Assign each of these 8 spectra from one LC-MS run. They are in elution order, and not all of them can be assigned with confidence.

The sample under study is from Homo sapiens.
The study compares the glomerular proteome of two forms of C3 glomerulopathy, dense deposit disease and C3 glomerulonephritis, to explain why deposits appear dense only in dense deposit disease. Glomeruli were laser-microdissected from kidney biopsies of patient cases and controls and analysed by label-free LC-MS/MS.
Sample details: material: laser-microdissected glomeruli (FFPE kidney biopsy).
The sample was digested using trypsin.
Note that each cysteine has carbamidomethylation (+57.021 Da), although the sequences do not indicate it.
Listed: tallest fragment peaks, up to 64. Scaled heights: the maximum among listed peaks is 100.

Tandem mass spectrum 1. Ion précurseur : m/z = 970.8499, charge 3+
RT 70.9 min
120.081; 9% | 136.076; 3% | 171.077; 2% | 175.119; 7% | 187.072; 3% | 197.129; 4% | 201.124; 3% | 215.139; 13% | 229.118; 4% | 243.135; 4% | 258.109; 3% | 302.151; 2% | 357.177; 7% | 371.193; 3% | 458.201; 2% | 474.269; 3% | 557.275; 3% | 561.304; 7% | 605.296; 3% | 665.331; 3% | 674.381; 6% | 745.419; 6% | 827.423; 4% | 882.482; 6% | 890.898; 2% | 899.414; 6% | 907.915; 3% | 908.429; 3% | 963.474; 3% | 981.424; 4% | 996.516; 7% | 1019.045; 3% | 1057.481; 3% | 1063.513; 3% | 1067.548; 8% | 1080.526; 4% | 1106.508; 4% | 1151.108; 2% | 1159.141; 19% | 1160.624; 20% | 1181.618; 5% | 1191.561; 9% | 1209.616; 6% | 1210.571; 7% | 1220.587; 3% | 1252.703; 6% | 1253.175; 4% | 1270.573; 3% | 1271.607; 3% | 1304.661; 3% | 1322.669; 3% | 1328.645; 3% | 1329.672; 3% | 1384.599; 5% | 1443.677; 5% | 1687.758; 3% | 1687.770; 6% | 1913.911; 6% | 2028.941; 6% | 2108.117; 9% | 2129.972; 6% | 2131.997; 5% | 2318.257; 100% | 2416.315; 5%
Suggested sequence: ATFSSVPLAASISAVSLEVAQPGPSN(deam)RPR
Estimated probability: 20%
Close rivals: ATFSSVPLAASISAVSLEVAQ(deam)PGPSNRPR (confidence 15%)
These differ only in where the modification sits.
Interpreted peaks for the leading candidate:
120.081; 9% [imm. F] | 136.076; 3% [?] | 171.077; 2% [?] | 175.119; 7% [y1] | 187.072; 3% [?] | 197.129; 4% [?] | 201.124; 3% [?] | 215.139; 13% [?] | 229.118; 4% [?] | 243.135; 4% [?] | 258.109; 3% [?] | 302.151; 2% [b3-H2O] | 357.177; 7% [?] | 371.193; 3% [internal SSVP] | 458.201; 2% [?] | 474.269; 3% [?] | 557.275; 3% [?] | 561.304; 7% [?] | 605.296; 3% [?] | 665.331; 3% [?] | 674.381; 6% [?] | 745.419; 6% [?] | 827.423; 4% [?] | 882.482; 6% [?] | 890.898; 2% [?] | 899.414; 6% [?] | 907.915; 3% [?] | 908.429; 3% [?] | 963.474; 3% [?] | 981.424; 4% [?] | 996.516; 7% [?] | 1019.045; 3% [y20²⁺] | 1057.481; 3% [?] | 1063.513; 3% [y10-NH3] | 1067.548; 8% [?] | 1080.526; 4% [?] | 1106.508; 4% [?] | 1151.108; 2% [y23-NH3²⁺] | 1159.141; 19% [?] | 1160.624; 20% [?] | 1181.618; 5% [?] | 1191.561; 9% [?] | 1209.616; 6% [?] | 1210.571; 7% [?] | 1220.587; 3% [?] | 1252.703; 6% [?] | 1253.175; 4% [?] | 1270.573; 3% [?] | 1271.607; 3% [?] | 1304.661; 3% [?] | 1322.669; 3% [?] | 1328.645; 3% [?] | 1329.672; 3% [?] | 1384.599; 5% [?] | 1443.677; 5% [?] | 1687.758; 3% [?] | 1687.770; 6% [?] | 1913.911; 6% [?] | 2028.941; 6% [?] | 2108.117; 9% [y21] | 2129.972; 6% [?] | 2131.997; 5% [?] | 2318.257; 100% [y23] | 2416.315; 5% [?]

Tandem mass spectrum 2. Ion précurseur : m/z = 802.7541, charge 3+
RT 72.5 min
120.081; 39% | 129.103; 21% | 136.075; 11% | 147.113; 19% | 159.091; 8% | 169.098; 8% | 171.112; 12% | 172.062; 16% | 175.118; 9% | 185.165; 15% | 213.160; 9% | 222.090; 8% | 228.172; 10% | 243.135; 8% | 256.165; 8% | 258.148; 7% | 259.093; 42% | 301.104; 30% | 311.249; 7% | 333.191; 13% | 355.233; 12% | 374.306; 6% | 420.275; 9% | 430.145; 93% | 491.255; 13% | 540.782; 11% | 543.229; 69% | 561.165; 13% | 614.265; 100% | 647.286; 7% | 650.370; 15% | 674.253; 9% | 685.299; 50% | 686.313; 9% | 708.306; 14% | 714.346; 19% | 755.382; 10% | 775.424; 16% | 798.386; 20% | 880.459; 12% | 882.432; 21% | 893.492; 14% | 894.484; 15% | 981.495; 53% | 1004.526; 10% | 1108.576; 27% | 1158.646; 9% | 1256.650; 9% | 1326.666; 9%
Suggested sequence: KENN(deam)QVPAVVAFSQGSVGFLWK
Estimated probability: 35%
Close rivals: KEN(deam)NQVPAVVAFSQGSVGFLWK (confidence 30%); KENNQ(deam)VPAVVAFSQGSVGFLWK (confidence 20%)
These differ only in where the modification sits.
Taxon: Homo sapiens
Interpreted peaks for the leading candidate:
120.081; 39% [imm. F] | 129.103; 21% [y1-H2O] | 136.075; 11% [?] | 147.113; 19% [y1] | 159.091; 8% [imm. W] | 169.098; 8% [?] | 171.112; 12% [?] | 172.062; 16% [?] | 175.118; 9% [?] | 185.165; 15% [?] | 213.160; 9% [?] | 222.090; 8% [?] | 228.172; 10% [?] | 243.135; 8% [?] | 256.165; 8% [?] | 258.148; 7% [b2] | 259.093; 42% [?] | 301.104; 30% [?] | 311.249; 7% [?] | 333.191; 13% [y2] | 355.233; 12% [?] | 374.306; 6% [?] | 420.275; 9% [?] | 430.145; 93% [?] | 491.255; 13% [b9²⁺] | 540.782; 11% [b10²⁺] | 543.229; 69% [?] | 561.165; 13% [?] | 614.265; 100% [?] | 647.286; 7% [?] | 650.370; 15% [y5] | 674.253; 9% [?] | 685.299; 50% [?] | 686.313; 9% [?] | 708.306; 14% [?] | 714.346; 19% [b6] | 755.382; 10% [?] | 775.424; 16% [?] | 798.386; 20% [?] | 880.459; 12% [?] | 882.432; 21% [b8] | 893.492; 14% [y8] | 894.484; 15% [?] | 981.495; 53% [b9] | 1004.526; 10% [y9-NH3] | 1108.576; 27% [y10] | 1158.646; 9% [?] | 1256.650; 9% [?] | 1326.666; 9% [y12]

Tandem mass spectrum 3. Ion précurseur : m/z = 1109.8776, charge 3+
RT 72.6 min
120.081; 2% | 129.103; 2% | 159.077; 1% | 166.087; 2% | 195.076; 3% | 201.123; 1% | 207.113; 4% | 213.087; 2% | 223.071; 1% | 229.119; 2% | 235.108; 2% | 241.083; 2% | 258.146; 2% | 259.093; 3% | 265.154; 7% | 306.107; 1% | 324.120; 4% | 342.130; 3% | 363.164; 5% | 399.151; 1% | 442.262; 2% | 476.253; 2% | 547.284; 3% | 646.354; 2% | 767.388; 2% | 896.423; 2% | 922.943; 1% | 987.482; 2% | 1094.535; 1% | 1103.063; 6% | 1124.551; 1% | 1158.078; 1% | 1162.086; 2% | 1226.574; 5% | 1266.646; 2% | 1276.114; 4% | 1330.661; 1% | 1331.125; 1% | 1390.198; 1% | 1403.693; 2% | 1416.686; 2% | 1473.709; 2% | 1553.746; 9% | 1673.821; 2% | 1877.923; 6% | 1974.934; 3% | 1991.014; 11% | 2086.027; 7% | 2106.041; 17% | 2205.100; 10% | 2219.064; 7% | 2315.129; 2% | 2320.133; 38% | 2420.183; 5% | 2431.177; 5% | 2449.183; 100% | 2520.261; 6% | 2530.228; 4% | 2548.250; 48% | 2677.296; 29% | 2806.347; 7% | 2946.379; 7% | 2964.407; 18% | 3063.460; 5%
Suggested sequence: SFQLAVETFHQQHPQVIDVDEVEETGVVF
Estimated probability: 99%
Chemical formula: C150H223N37O49 | Backbone bonds with an ion: 20 of 28 | Taxon: Homo sapiens | Cleavage: one end was not made by the enzyme | Residues the ladder does not order: S1-F2, E7-T8, F9-Q12, P14-V16, T25-G26
Interpreted peaks:
120.081; 2% [imm. F] | 129.103; 2% [?] | 159.077; 1% [internal TG] | 166.087; 2% [y1] | 195.076; 3% [?] | 201.123; 1% [internal VE-CO] | 207.113; 4% [a2] | 213.087; 2% [?] | 223.071; 1% [?] | 229.119; 2% [internal VE] | 235.108; 2% [b2] | 241.083; 2% [internal EE-H2O] | 258.146; 2% [internal TGV] | 259.093; 3% [internal EE] | 265.154; 7% [y2] | 306.107; 1% [?] | 324.120; 4% [?] | 342.130; 3% [?] | 363.164; 5% [b3] | 399.151; 1% [?] | 442.262; 2% [?] | 476.253; 2% [b4] | 547.284; 3% [b5] | 646.354; 2% [b6] | 767.388; 2% [?] | 896.423; 2% [?] | 922.943; 1% [?] | 987.482; 2% [b17-NH3²⁺] | 1094.535; 1% [b19-NH3²⁺] | 1103.063; 6% [b19²⁺] | 1124.551; 1% [?] | 1158.078; 1% [?] | 1162.086; 2% [?] | 1226.574; 5% [y21²⁺] | 1266.646; 2% [?] | 1276.114; 4% [?] | 1330.661; 1% [?] | 1331.125; 1% [?] | 1390.198; 1% [?] | 1403.693; 2% [b24²⁺] | 1416.686; 2% [b12] | 1473.709; 2% [b26-H2O²⁺] | 1553.746; 9% [b13] | 1673.821; 2% [?] | 1877.923; 6% [b16] | 1974.934; 3% [?] | 1991.014; 11% [b17] | 2086.027; 7% [?] | 2106.041; 17% [b18] | 2205.100; 10% [b19] | 2219.064; 7% [?] | 2315.129; 2% [?] | 2320.133; 38% [b20] | 2420.183; 5% [?] | 2431.177; 5% [b21-H2O] | 2449.183; 100% [b21] | 2520.261; 6% [a22] | 2530.228; 4% [b22-H2O] | 2548.250; 48% [b22] | 2677.296; 29% [b23] | 2806.347; 7% [b24] | 2946.379; 7% [b26-H2O] | 2964.407; 18% [b26] | 3063.460; 5% [b27]

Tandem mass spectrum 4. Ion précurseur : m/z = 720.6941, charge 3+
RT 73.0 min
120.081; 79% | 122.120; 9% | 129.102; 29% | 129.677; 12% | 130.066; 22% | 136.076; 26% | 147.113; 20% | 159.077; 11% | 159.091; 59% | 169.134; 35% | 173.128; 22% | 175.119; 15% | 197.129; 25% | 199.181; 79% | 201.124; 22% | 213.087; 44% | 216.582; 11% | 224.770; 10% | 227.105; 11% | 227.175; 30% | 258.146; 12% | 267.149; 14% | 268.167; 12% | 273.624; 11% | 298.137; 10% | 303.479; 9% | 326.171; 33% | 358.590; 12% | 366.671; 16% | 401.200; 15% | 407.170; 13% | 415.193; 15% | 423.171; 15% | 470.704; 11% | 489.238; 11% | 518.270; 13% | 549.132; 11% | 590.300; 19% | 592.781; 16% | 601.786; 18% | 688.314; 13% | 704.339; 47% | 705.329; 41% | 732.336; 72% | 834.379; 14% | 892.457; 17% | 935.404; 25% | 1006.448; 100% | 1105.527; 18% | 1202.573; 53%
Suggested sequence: LLPDIYGWPVATEN(deam)WEQK
Estimated probability: 85%
Close rivals: LLPDIYGWPVATENWEQ(deam)K (confidence 5%)
These differ only in where the modification sits.
Chemical formula: C102H146N22O30 | Backbone bonds with an ion: 9 of 17 | Taxon: Homo sapiens | Residues the ladder does not order: P3-W8, W15-Q17
Interpreted peaks for the leading candidate:
120.081; 79% [?] | 122.120; 9% [?] | 129.102; 29% [y1-H2O] | 129.677; 12% [?] | 130.066; 22% [?] | 136.076; 26% [imm. Y] | 147.113; 20% [y1] | 159.077; 11% [?] | 159.091; 59% [imm. W] | 169.134; 35% [internal PV-CO] | 173.128; 22% [?] | 175.119; 15% [?] | 197.129; 25% [internal PV] | 199.181; 79% [a2] | 201.124; 22% [?] | 213.087; 44% [internal PD] | 216.582; 11% [?] | 224.770; 10% [?] | 227.105; 11% [?] | 227.175; 30% [b2] | 258.146; 12% [y2-NH3] | 267.149; 14% [?] | 268.167; 12% [internal PVA] | 273.624; 11% [?] | 298.137; 10% [?] | 303.479; 9% [?] | 326.171; 33% [internal LPD] | 358.590; 12% [?] | 366.671; 16% [?] | 401.200; 15% [?] | 407.170; 13% [internal YGW] | 415.193; 15% [?] | 423.171; 15% [?] | 470.704; 11% [?] | 489.238; 11% [internal PDIY] | 518.270; 13% [?] | 549.132; 11% [?] | 590.300; 19% [y4] | 592.781; 16% [y10-H2O²⁺] | 601.786; 18% [y10²⁺] | 688.314; 13% [?] | 704.339; 47% [?] | 705.329; 41% [y5] | 732.336; 72% [internal PDIYGW] | 834.379; 14% [y6] | 892.457; 17% [?] | 935.404; 25% [y7] | 1006.448; 100% [y8] | 1105.527; 18% [y9] | 1202.573; 53% [y10]

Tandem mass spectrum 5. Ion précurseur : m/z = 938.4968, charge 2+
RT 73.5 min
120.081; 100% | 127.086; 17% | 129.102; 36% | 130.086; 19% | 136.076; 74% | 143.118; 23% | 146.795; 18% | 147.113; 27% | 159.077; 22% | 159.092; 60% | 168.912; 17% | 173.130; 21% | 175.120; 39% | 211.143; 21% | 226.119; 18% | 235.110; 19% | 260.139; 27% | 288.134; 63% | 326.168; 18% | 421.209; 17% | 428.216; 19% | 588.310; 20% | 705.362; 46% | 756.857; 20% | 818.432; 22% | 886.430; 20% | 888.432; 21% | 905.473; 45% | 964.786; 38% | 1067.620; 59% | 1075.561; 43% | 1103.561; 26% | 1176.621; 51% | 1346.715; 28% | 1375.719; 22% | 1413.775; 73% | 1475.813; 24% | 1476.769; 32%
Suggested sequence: not identified

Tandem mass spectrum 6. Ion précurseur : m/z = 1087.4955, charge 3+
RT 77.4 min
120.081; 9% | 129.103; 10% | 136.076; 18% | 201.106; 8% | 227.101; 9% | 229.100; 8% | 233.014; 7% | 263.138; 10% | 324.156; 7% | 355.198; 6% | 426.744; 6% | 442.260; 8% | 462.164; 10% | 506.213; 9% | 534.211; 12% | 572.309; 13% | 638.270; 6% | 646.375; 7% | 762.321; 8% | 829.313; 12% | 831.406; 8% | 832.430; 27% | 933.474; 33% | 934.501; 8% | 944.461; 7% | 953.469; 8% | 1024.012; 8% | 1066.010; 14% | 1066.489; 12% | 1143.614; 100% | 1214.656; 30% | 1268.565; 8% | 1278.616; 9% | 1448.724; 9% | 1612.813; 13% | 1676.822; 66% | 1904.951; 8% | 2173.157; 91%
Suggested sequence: NDYSYWLSTPEPMPMSM(ox)APITGENIRPF
Estimated probability: 75%
Close rivals: NDYSYWLSTPEPMPM(ox)SMAPITGENIRPF (confidence 5%); NDYSYWLSTPEPMP(ox)MSMAPITGENIRPF (confidence 5%)
These differ only in where the modification sits.
Taxon: Homo sapiens
Interpreted peaks for the leading candidate:
120.081; 9% [imm. F] | 129.103; 10% [?] | 136.076; 18% [imm. Y] | 201.106; 8% [internal PM-CO] | 227.101; 9% [internal PE] | 229.100; 8% [internal PM] | 233.014; 7% [?] | 263.138; 10% [y2] | 324.156; 7% [internal PEP] | 355.198; 6% [?] | 426.744; 6% [?] | 442.260; 8% [?] | 462.164; 10% [b4-H2O] | 506.213; 9% [?] | 534.211; 12% [?] | 572.309; 13% [y10²⁺] | 638.270; 6% [?] | 646.375; 7% [y5] | 762.321; 8% [?] | 829.313; 12% [b6] | 831.406; 8% [?] | 832.430; 27% [y7] | 933.474; 33% [y8] | 934.501; 8% [?] | 944.461; 7% [y17-NH3²⁺] | 953.469; 8% [?] | 1024.012; 8% [?] | 1066.010; 14% [y19²⁺] | 1066.489; 12% [?] | 1143.614; 100% [y10] | 1214.656; 30% [y11] | 1268.565; 8% [?] | 1278.616; 9% [?] | 1448.724; 9% [y13] | 1612.813; 13% [y15-CH4SO] | 1676.822; 66% [y15] | 1904.951; 8% [?] | 2173.157; 91% [?]

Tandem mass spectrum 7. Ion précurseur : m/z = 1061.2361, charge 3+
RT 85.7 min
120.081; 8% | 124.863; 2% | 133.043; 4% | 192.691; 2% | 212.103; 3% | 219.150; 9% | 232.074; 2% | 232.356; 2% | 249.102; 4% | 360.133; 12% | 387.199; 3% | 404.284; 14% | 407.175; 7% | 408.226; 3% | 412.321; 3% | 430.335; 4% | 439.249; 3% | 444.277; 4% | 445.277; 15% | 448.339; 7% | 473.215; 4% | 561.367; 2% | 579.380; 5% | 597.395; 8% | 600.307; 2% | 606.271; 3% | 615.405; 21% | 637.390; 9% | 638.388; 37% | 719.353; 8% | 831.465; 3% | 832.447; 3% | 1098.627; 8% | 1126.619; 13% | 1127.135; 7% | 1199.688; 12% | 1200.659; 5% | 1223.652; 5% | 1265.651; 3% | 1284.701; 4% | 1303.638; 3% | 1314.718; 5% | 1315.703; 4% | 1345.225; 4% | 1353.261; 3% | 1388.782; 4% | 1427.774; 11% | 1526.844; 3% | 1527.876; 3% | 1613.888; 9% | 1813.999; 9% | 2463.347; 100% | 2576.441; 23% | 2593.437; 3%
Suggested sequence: FVCAQLPNPVLESISVIDTPGILSGEK(me)QR
Estimated probability: 30%
Close rivals: FVCAQLPNPVLESISVIDTPGILSGE(me)KQR (confidence 10%)
These differ only in where the modification sits.
Interpreted peaks for the leading candidate:
120.081; 8% [imm. F] | 124.863; 2% [?] | 133.043; 4% [imm. C(cam)] | 192.691; 2% [?] | 212.103; 3% [internal PN] | 219.150; 9% [a2] | 232.074; 2% [internal CA] | 232.356; 2% [?] | 249.102; 4% [?] | 360.133; 12% [internal CAQ] | 387.199; 3% [?] | 404.284; 14% [?] | 407.175; 7% [b3] | 408.226; 3% [internal PNPV] | 412.321; 3% [?] | 430.335; 4% [?] | 439.249; 3% [?] | 444.277; 4% [?] | 445.277; 15% [?] | 448.339; 7% [?] | 473.215; 4% [internal CAQL] | 561.367; 2% [?] | 579.380; 5% [?] | 597.395; 8% [?] | 600.307; 2% [?] | 606.271; 3% [b5] | 615.405; 21% [?] | 637.390; 9% [?] | 638.388; 37% [?] | 719.353; 8% [b6] | 831.465; 3% [y7] | 832.447; 3% [?] | 1098.627; 8% [y10] | 1126.619; 13% [y21²⁺] | 1127.135; 7% [?] | 1199.688; 12% [y11] | 1200.659; 5% [?] | 1223.652; 5% [y23-NH3²⁺] | 1265.651; 3% [?] | 1284.701; 4% [?] | 1303.638; 3% [?] | 1314.718; 5% [y12] | 1315.703; 4% [?] | 1345.225; 4% [?] | 1353.261; 3% [?] | 1388.782; 4% [?] | 1427.774; 11% [y13] | 1526.844; 3% [y14] | 1527.876; 3% [?] | 1613.888; 9% [y15] | 1813.999; 9% [y17] | 2463.347; 100% [y23] | 2576.441; 23% [y24] | 2593.437; 3% [?]

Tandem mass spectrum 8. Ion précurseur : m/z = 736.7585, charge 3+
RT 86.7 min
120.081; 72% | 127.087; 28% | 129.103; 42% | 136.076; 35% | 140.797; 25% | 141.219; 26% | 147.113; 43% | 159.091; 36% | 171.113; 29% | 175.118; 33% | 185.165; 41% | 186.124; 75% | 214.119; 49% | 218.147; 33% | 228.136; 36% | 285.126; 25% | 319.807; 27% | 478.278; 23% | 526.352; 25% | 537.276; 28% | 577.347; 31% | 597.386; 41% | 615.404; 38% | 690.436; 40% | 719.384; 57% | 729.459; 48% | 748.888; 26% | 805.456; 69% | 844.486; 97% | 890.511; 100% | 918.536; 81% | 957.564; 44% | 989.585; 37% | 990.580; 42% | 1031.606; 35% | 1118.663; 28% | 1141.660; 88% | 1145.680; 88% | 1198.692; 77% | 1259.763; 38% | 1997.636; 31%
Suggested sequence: VQITAIGDVLGPSIN(deam)GLASLIR
Estimated probability: 90%
Chemical formula: C98H170N26O31 | Backbone bonds with an ion: 7 of 21 | Taxon: Homo sapiens | Residues the ladder does not order: V1-Q2, I3-L10, P12-S13, G16-I21
Interpreted peaks:
120.081; 72% [?] | 127.087; 28% [?] | 129.103; 42% [?] | 136.076; 35% [?] | 140.797; 25% [?] | 141.219; 26% [?] | 147.113; 43% [?] | 159.091; 36% [?] | 171.113; 29% [?] | 175.118; 33% [y1] | 185.165; 41% [?] | 186.124; 75% [?] | 214.119; 49% [?] | 218.147; 33% [?] | 228.136; 36% [b2] | 285.126; 25% [?] | 319.807; 27% [?] | 478.278; 23% [?] | 526.352; 25% [?] | 537.276; 28% [?] | 577.347; 31% [?] | 597.386; 41% [?] | 615.404; 38% [?] | 690.436; 40% [?] | 719.384; 57% [?] | 729.459; 48% [y7] | 748.888; 26% [?] | 805.456; 69% [?] | 844.486; 97% [y8] | 890.511; 100% [?] | 918.536; 81% [?] | 957.564; 44% [y9] | 989.585; 37% [?] | 990.580; 42% [?] | 1031.606; 35% [?] | 1118.663; 28% [?] | 1141.660; 88% [y11] | 1145.680; 88% [?] | 1198.692; 77% [y12] | 1259.763; 38% [?] | 1997.636; 31% [?]